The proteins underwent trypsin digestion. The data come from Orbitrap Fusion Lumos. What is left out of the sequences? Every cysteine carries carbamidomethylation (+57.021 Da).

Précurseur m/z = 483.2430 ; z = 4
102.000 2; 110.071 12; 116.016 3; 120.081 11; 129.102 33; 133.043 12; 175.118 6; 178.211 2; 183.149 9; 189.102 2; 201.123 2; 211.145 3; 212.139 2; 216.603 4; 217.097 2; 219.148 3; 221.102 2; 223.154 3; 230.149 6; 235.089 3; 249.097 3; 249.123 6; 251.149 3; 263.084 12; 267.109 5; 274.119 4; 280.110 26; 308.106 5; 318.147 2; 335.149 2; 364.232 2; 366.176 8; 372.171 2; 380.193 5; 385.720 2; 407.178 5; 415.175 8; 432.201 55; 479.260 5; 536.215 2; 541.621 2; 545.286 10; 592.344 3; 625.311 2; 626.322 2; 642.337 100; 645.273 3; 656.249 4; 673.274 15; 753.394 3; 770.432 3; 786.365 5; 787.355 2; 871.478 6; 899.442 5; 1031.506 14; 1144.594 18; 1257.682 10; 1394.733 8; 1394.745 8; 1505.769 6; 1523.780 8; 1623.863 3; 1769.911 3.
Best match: CFVEHILCTKPLPCR
Reliability: 0.99
Close rivals: none
Modified residues: only the fixed ones
Elemental formula: C84H136N24O22S3
Theoretical neutral mass: 1928.9423 Da
Precursor mass error: +0.3 ppm
Matched intensity: 80%
Bonds covered: 14 of 14
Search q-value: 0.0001
Observed mass: 1928.943 Da
Order not fixed by the main ion series: none
Fragment assignments: 110.071 imm(H), 120.081 imm(F), 133.043 a1+, 175.118 y1+, 183.149 int(PL-CO), 211.145 int(PL), 212.139 int(TK-H2O), 216.603 y3++, 223.154 int(HI-CO), 230.149 int(TK), 249.097 int(EH-H2O), 251.149 int(HI), 267.109 int(EH), 274.119 int(LC), 280.110 a2+, 308.106 b2+, 335.149 y2+, 364.232 int(HIL), 366.176 int(VEH), 380.193 int(EHI), 385.720 y6++, 407.178 b3+, 415.175 y3-NH3+, 432.201 y3+, 479.260 int(VEHI), 536.215 b4+, 541.621 y13+++, 545.286 y4+, 625.311 y5-NH3+, 642.337 y5+, 673.274 b5+, 770.432 y6+, 786.365 b6+, 871.478 y7+, 899.442 b7+, 1031.506 y8+, 1144.594 y9+, 1257.682 y10+, 1394.745 y11+, 1505.769 y12-H2O+, 1523.780 y12+, 1769.911 y14+